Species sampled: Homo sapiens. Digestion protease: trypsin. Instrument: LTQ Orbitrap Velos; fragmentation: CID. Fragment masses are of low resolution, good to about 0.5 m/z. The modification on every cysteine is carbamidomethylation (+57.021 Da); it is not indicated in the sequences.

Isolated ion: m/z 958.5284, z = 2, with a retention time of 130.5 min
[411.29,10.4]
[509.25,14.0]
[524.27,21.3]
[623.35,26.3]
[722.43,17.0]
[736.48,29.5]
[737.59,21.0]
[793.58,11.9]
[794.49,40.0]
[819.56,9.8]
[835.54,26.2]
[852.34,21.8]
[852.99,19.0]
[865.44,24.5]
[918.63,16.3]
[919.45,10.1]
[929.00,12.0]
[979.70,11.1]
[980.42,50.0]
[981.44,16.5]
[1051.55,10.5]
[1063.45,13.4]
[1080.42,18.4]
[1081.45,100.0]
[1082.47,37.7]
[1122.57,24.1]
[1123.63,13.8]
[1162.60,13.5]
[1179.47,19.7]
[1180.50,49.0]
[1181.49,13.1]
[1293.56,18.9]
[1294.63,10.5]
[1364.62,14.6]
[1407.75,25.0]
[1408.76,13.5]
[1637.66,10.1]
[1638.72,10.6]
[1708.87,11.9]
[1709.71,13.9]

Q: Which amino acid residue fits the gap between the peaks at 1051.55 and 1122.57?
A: The gap comes to 71.02. The residue that fits is alanine (A), residue mass 71.04.

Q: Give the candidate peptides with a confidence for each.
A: VLPLEALVTDAGEVTEAGK[Label:2H(4)] (very strong, 99%)

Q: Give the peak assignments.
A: 509.25 -> y5, 794.49 -> y8, 865.44 -> y9, 980.42 -> y10, 1081.45 -> y11, 1180.50 -> y12, 1293.56 -> y13, 1364.62 -> y14, 852.34 -> y17++, 623.35 -> b6, 736.48 -> b7, 835.54 -> b8, 1051.55 -> b10, 1122.57 -> b11, 1407.75 -> b14, 1708.87 -> b17, 1063.45 -> y11-H2O, 1162.60 -> y12-H2O, 918.63 -> b9-H2O, 524.27 -> a5, 919.45 -> b9-H2O isotope, 981.44 -> y10 isotope, 1082.47 -> y11 isotope, 1123.63 -> b11 isotope, 1181.49 -> y12 isotope, 1294.63 -> y13 isotope, 1408.76 -> b14 isotope, 1709.71 -> b17 isotope

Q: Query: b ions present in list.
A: b6, b7, b8, b10, b11, b14 and b17.